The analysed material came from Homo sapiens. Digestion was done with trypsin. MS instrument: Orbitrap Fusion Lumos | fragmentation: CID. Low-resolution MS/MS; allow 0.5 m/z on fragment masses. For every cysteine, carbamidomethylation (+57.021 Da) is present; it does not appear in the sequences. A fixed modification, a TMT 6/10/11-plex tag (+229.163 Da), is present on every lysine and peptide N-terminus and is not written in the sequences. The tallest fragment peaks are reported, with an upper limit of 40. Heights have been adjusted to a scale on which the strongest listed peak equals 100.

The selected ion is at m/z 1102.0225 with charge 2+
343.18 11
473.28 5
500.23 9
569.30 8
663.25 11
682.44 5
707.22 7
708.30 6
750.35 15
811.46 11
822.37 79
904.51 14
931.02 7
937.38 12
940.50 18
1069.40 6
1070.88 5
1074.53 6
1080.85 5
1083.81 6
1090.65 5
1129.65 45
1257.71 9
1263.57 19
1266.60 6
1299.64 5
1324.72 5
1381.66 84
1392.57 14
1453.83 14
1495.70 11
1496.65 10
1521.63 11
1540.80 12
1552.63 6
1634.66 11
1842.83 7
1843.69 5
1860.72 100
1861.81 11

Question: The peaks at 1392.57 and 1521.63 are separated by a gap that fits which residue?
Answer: The two peaks differ by 129.06; this matches glutamate (E), residue mass 129.04.

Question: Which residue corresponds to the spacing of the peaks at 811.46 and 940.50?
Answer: The separation is 129.04, consistent with glutamate (E) at residue mass 129.04.

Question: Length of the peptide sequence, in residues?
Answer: It has 17 residues.

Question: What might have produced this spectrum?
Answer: LPEIEEYYDGNTSSNSR
Probability: 0.98

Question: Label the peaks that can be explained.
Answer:
* 343.18 = b1
* 569.30 = b3
* 682.44 = b4
* 811.46 = b5
* 822.37 = y8
* 931.02 = y16(2+)
* 937.38 = y9
* 940.50 = b6
* 1263.57 = y11
* 1266.60 = b8
* 1381.66 = b9
* 1392.57 = y12
* 1521.63 = y13
* 1552.63 = b11
* 1634.66 = y14
* 1842.83 = y16-H2O
* 1860.72 = y16
* 1861.81 = y16+i

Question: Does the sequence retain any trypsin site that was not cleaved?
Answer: Missed cleavages: none.